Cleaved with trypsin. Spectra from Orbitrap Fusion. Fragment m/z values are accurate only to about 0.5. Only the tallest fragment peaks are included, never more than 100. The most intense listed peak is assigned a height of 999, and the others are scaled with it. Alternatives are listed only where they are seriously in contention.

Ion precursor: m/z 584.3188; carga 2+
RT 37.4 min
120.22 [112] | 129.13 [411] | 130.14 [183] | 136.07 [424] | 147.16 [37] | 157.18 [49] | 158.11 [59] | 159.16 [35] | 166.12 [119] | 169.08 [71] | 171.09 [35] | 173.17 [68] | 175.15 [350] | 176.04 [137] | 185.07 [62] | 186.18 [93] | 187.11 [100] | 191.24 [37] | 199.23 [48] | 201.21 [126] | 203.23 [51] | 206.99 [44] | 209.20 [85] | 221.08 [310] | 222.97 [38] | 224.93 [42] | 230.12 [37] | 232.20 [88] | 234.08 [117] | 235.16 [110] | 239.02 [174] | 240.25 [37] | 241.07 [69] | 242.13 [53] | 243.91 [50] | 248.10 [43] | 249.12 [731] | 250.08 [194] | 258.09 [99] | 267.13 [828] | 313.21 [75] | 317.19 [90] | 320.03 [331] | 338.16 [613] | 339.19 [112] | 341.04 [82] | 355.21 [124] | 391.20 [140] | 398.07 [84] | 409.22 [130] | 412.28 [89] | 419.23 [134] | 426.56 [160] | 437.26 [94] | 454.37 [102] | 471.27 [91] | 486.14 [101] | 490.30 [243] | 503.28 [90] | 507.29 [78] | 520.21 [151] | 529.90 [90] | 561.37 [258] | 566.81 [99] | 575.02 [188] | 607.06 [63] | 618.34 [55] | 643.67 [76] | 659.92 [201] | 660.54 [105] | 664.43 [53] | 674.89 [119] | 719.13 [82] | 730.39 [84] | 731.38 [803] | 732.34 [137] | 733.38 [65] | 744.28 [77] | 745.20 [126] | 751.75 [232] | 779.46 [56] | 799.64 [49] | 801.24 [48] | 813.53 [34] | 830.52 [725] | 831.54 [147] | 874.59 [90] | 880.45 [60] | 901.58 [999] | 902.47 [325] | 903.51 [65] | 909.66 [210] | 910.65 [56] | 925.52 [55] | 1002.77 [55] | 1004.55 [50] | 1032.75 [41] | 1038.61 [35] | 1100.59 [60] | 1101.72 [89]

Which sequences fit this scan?
EHAVAVALAMR
Reliability: secure, 99%
Alternatives: none close

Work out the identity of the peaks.
y9 (901.58), b2 (267.13), y7 (731.38), b2-H2O (249.12), y8 (830.52), b3 (338.16), y1 (175.15), y9 13C (902.47), y5 (561.37), y4 (490.30), y8 13C (831.54), y7 13C (732.34), b4-H2O (419.23), a4 (409.22), y6 (660.54), b4 (437.26), y1-NH3 (158.11), y1-H2O (157.18), y10 (1038.61), y8-NH3 (813.53)